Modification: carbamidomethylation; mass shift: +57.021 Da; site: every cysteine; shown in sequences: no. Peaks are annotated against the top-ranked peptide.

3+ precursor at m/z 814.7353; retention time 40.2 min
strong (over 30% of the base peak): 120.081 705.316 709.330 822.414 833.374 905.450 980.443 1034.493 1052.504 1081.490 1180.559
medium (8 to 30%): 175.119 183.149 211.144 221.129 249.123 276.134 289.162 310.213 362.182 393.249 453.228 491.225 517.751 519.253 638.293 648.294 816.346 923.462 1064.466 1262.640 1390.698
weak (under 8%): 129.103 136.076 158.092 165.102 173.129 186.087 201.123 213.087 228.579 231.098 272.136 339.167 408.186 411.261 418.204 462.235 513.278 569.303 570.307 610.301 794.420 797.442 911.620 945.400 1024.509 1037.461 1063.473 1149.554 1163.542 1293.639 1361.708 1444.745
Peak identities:
  175.119 y1 +R
  289.162 y2 +N
  418.204 y3 +E
  519.253 y4 +T
  648.294 y5 +E
  705.316 y6 +G
  833.374 y7 +Q
  980.443 y8 +F
  1081.490 y9 +T
  1180.559 y10 +V
  1293.639 y11 +L
  1390.698 y12 +P
  362.182 b3 +(pyro)-QLH
  491.225 b4 +E
  638.293 b5 +F
  709.330 b6 +A
  822.414 b7 +I
  923.462 b8 +T
  462.235 b8²⁺
  1052.504 b9 +E
  1149.554 b10 +P
  1262.640 b11 +L
  1361.708 b12 +V
  158.092 y1-NH3
  272.136 y2-NH3
  816.346 y7-NH3
  408.186 y7-H2O²⁺
  1063.473 y9-H2O
  1064.466 y9-NH3
  1163.542 y10-NH3
  905.450 b8-H2O
  453.228 b8-H2O²⁺
  1034.493 b9-H2O
  517.751 b9-H2O²⁺
  1444.745 b13-H2O
  610.301 a5
  794.420 a7
  1024.509 a9
  173.129 internal-VT-CO
  183.149 internal-PL-CO
  186.087 internal-QG
  201.123 internal-VT
  211.144 internal-PL
  213.087 internal-TE-H2O
  221.129 internal-TF-CO
  231.098 internal-TE
  249.123 internal-TF
  276.134 internal-FQ
  310.213 internal-PLV
  411.261 internal-PLVT
  120.081 F immonium
Interpretation: (pyro)-QLHEFAITEPLVTFQGETENR 0.99
Mass error: -0.9 ppm; Explained intensity: 93%; Bonds covered: 18 of 20; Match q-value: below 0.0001; Protein: Centrosomal protein of 55 kDa (CEP55, Q53EZ4); Residues: 399-419; Precursor neutral mass: 2441.184 Da; Order taken from the database: Q1-H3

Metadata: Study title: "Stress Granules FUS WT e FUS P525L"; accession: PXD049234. The origin of the sample is Homo sapiens. The study characterises the protein content of stress granules in a neural human cell model carrying wild-type FUS or the ALS-linked FUS P525L mutant. Stress granules induced by arsenite were immunoprecipitated through GFP-tagged G3BP1, with beads-only controls, in triplicate. Sample details: material: stress granule immunoprecipitate; genotype: FUS wild type; treatment: anti-GFP pull-down (GFP-G3BP1); stress: sodium arsenite 0.5 mM. Protein digestion was performed with trypsin. Acquired on Orbitrap Exploris 480 with HCD.